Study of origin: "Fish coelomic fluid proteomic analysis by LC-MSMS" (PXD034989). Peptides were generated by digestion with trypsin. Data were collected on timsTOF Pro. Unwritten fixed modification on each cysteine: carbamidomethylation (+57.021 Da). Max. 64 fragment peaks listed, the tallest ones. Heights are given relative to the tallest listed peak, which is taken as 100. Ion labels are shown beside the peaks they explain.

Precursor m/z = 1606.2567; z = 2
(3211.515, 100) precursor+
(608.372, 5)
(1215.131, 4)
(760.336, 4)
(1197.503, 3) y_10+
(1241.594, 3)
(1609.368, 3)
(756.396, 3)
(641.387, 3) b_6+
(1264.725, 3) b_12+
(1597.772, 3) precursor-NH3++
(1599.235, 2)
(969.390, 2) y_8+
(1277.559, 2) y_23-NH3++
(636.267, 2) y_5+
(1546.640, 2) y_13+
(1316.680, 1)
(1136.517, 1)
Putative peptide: VIVTEVDPINALQAAMEGYEVTTMEEACK
Posterior probability: 60%
Other possibilities: none close